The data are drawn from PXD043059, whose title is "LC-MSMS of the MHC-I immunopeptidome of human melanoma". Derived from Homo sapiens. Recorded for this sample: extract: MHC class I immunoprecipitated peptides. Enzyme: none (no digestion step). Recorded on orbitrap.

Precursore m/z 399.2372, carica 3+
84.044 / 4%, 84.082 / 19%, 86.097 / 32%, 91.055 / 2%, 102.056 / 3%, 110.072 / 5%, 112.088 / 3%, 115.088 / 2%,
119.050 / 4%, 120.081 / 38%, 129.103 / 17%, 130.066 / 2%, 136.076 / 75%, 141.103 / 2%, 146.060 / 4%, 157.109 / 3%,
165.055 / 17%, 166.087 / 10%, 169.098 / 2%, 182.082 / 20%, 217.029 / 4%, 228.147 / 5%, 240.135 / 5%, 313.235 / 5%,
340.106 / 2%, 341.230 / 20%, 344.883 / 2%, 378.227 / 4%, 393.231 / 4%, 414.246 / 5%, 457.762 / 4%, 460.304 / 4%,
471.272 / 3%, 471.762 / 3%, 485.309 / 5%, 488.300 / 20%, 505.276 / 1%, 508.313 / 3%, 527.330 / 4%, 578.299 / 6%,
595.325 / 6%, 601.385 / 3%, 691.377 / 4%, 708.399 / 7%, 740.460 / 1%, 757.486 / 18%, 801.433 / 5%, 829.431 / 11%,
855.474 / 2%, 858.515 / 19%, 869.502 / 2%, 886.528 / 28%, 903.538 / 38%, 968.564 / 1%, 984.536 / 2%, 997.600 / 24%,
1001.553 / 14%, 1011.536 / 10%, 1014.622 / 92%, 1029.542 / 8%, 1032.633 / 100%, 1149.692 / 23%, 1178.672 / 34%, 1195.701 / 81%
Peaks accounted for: y1 +Y at 182.08, y4 +REK at 595.33, y5 +I at 708.40, y6 +F at 855.47, y7 +L at 968.56, b2 +RA at 228.15, b3 +L at 341.23, b4 +F at 488.30, b5 +I at 601.39, b6 +R at 757.49, b7 +E at 886.53, b8 +K at 1014.62, y4-NH3 at 578.30, y5-NH3 at 691.38, b4-NH3 at 471.27, b6-NH3 at 740.46, b7-NH3 at 869.50, b8-NH3 at 997.60, a3 at 313.24, a4 at 460.30, precursor-H2O 3+ at 393.23, precursor at 1195.70, internal REK at 414.25, internal IREK at 527.33, imm E-H2O at 84.04, imm K-NH3 at 84.08, imm L/I at 86.10, imm E at 102.06, imm R-NH3 at 112.09, imm F at 120.08, imm Y at 136.08
Interpretation: RALFIREKY
Match probability: 99%
Mods: none; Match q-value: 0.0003; Observed mass: 1194.690 Da